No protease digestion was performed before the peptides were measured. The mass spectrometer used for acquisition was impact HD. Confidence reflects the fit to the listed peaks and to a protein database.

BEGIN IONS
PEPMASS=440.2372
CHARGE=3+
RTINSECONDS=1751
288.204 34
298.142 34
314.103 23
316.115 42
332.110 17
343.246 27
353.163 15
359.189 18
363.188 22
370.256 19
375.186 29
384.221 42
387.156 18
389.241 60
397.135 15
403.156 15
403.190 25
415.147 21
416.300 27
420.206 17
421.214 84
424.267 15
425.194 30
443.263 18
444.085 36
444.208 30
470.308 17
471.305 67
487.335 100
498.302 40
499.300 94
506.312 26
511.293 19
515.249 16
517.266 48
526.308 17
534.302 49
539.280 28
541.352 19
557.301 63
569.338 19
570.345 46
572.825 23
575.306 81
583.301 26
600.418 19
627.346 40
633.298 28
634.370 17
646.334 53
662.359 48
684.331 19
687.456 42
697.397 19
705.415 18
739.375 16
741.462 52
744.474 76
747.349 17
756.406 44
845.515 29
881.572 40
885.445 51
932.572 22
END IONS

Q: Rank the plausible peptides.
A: AADESTGSIAKRL, firm, 99%

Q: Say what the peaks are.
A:
288.20,y2
416.30,y3
487.34,y4
600.42,y5
687.46,y6
744.47,y7
845.52,y8
387.16,b4
470.31,y4-NH3